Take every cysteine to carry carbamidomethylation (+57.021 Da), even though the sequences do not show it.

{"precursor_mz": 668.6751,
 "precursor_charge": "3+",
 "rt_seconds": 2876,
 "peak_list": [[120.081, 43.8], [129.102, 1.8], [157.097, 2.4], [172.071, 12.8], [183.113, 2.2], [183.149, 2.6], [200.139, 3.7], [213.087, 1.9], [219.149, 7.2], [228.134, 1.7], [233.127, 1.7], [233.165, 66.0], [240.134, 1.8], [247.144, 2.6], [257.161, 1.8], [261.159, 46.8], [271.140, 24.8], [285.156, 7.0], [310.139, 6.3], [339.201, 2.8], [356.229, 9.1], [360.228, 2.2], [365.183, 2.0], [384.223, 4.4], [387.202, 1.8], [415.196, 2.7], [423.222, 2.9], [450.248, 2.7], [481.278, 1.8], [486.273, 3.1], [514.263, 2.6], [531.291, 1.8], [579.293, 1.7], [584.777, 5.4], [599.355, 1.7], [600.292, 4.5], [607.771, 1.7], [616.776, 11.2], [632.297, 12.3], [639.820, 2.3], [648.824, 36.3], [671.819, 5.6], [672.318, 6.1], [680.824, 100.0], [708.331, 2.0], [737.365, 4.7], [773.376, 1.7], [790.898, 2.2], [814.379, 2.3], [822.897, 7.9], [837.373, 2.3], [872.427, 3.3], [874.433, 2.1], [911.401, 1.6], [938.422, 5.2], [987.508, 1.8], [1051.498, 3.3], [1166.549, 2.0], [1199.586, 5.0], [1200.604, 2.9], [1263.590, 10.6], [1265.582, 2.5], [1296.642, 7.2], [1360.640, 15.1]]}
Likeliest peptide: LFVGNLPPDITEEEM(ox)RK
Certainty: 99%
PTMs: oxidation on M15; Monoisotopic mass: 2003.0034 Da; Matched intensity: 87%; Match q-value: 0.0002; From protein: Non-POU domain-containing octamer-binding protein (Nono, Q99K48); Taxon: Mus musculus; Order not shown by the fragments: L1-F2, G4-N5, P8-D9, M15-K17
Annotated peaks: 120.08 is imm. F | 129.10 is y1-H2O | 157.10 is internal-VG | 172.07 is internal-GN | 200.14 is internal-NL-CO | 213.09 is internal-PD | 219.15 is internal-FV-CO | 228.13 is internal-NL | 233.17 is a2 | 247.14 is internal-FV | 261.16 is b2 | 271.14 is internal-VGN | 285.16 is internal-GNL | 310.14 is internal-PPD | 360.23 is b3 | 384.22 is internal-VGNL | 423.22 is internal-LPPD | 450.25 is y3 | 514.26 is b5-NH3 | 531.29 is b5 | 579.29 is y4 | 632.30 is y10^2 | 648.82 is y11-CH4SO^2 | 671.82 is y11-H2O^2 | 672.32 is y11-H2O^2+i | 680.82 is y11^2 | 708.33 is y5 | 737.37 is y12^2 | 773.38 is y6-CH4SO | 790.90 is y14-CH4SO^2 | 814.38 is y14-NH3^2 | 822.90 is y14^2 | 837.37 is y6 | 872.43 is y15^2 | 938.42 is y7 | 987.51 is y8-CH4SO | 1051.50 is y8 | 1199.59 is y10-CH4SO | 1263.59 is y10 | 1296.64 is y11-CH4SO | 1360.64 is y11

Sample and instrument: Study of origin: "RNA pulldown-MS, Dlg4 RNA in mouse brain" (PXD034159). The analysed material came from Mus musculus. The study aims to find brain RNA-binding proteins that prefer m6A-modified RNA. Biotinylated RNA baits from a known m6A site in the Dlg4 (PSD-95) mRNA 3'-UTR, carrying m6A or unmodified A, were used for pulldowns from mouse brain lysate. Enrichment was compared against the A-RNA and no-RNA pulldowns. The sample: material: brain lysate; extract: RNA pulldown eluate (biotin elution). Protein cleavage by trypsin. The measurements were made on Q Exactive HF.